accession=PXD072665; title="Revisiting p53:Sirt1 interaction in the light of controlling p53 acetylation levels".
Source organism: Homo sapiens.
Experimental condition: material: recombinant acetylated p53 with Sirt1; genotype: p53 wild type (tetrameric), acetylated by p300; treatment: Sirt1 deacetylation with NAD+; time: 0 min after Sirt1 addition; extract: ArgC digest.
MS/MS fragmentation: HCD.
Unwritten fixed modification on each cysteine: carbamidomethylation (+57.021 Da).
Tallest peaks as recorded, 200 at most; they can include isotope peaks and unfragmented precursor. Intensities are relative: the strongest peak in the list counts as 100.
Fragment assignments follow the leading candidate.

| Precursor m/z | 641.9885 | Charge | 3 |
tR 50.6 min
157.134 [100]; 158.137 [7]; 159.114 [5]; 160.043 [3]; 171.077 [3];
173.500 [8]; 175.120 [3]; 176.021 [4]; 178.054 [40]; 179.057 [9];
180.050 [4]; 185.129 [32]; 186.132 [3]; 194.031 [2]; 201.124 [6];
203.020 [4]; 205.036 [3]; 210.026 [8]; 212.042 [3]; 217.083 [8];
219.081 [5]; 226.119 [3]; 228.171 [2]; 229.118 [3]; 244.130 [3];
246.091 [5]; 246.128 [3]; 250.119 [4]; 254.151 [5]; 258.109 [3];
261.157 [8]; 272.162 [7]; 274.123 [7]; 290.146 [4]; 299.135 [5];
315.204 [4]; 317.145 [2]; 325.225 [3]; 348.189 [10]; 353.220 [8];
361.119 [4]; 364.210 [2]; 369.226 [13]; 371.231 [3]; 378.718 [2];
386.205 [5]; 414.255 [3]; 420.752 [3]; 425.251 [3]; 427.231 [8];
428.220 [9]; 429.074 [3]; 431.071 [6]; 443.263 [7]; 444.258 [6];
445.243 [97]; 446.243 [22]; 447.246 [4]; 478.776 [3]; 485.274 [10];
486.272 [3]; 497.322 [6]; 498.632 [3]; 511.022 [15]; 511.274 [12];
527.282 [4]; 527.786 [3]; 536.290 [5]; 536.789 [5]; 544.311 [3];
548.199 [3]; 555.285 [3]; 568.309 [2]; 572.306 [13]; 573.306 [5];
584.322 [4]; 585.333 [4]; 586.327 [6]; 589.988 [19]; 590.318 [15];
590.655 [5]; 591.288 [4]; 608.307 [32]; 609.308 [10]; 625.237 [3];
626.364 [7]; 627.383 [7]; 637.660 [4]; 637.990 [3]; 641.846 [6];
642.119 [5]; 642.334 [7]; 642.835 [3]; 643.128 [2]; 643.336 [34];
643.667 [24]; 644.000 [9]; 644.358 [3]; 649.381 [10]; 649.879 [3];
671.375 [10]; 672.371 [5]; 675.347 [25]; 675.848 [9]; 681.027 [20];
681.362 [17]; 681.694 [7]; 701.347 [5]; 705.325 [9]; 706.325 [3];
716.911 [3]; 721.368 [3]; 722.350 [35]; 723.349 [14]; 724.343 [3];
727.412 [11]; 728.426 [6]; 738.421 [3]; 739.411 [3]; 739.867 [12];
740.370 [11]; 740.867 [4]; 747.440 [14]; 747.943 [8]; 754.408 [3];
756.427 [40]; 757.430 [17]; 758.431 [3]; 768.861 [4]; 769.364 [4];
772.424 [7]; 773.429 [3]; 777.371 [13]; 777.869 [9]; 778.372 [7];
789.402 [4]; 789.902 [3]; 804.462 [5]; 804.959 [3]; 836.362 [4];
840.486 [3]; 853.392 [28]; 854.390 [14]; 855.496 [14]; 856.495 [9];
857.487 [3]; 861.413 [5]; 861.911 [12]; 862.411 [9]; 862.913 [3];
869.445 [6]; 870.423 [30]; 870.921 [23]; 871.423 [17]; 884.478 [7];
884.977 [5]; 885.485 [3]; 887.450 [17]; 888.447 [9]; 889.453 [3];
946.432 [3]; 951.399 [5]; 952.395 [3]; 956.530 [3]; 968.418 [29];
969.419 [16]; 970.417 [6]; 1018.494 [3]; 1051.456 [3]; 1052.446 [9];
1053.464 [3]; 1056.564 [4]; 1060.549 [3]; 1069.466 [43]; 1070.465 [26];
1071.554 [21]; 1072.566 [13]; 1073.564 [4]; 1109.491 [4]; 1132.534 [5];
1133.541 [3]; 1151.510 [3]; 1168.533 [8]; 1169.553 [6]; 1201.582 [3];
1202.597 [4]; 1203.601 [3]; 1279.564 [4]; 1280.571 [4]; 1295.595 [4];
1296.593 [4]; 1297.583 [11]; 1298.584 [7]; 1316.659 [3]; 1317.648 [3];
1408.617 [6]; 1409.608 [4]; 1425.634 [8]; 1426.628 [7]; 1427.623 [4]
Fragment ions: 157.134 a2+, 445.243 y4+, 1069.466 y9+, 756.427 b7+, 722.350 y6+, 608.307 y5+, 185.129 b2+, 870.423 y15++, 968.418 y8+, 853.392 y7+, 1070.465 y9+ isotope, 870.921 y15++ isotope, 446.243 y4+ isotope, 757.430 b7+ isotope, 871.423 y15++ 2nd isotope, 969.419 y8+ isotope, 723.349 y6+ isotope, 854.390 y7+ isotope, 855.496 b8+, 777.371 y13++, 861.911 y15-NH3++, 1297.583 y11+, 609.308 y5+ isotope, 348.189 y3+, 485.274 int(VKQE), 777.869 y13++ isotope, 705.325 y6-NH3+, 856.495 b8+ isotope, 862.411 y15-NH3++ isotope, 1052.446 y9-NH3+, 428.220 y4-NH3+, 427.231 y4-H2O+, 261.157 y2+, 1168.533 y10+, 353.220 b4-H2O+, 1425.634 y12+, 217.083 int(TD), 778.372 y13++ 2nd isotope, 1426.628 y12+ isotope, 158.137 a2+ isotope, 443.263 int(SVKQ), 1298.584 y11+ isotope, 272.162 b3+, 627.383 b6+, 201.124 int(IS), 970.417 y8+ 2nd isotope, 1408.617 y12-NH3+, 951.399 y8-NH3+, 536.290 b10++, 536.789 b10++ isotope, 254.151 b3-H2O+, 246.091 int(MN), 299.135 int(PSN), 386.205 int(KQE), 861.413 y15-H2O++, 1280.571 y11-H2O+ isotope, 836.362 y7-NH3+, 315.204 int(SVK), 1279.564 y11-H2O+, 768.861 y13-NH3++, 769.364 y13-NH3++ isotope, 1427.623 y12+ 2nd isotope, 447.246 y4+ 2nd isotope, 361.119 int(DMN), 527.282 b10-H2O++, 1316.659 b12+, 862.913 y15-NH3++ 2nd isotope, 758.431 b7+ 2nd isotope, 1051.456 y9-H2O+, 738.421 b7-H2O+, 258.109 int(QE), 527.786 b10-H2O++ isotope, 478.776 b9++, 706.325 y6-NH3+ isotope, 229.118 int(EV), 952.395 y8-NH3+ isotope, 186.132 b2+ isotope, 371.231 b4+, 1151.510 y10-NH3+, 244.130 y2-NH3+, 228.171 int(VK), 378.718 b7++
Ranking:
1. AISVKQEVTDMNYPSNK	99%
Molecular formula: C82H134N22O29S
Theoretical neutral mass: 1922.9408 Da
Precursor mass error: +1.5 ppm
Cleavages seen: 14 of 16
From protein: NAD-dependent protein deacetylase sirtuin-1 (SIRT1, Q96EB6)
Position in protein: 730-746
Neutral mass: 1922.944 Da
Residues whose order the peaks leave open: A1-I2, N16-K17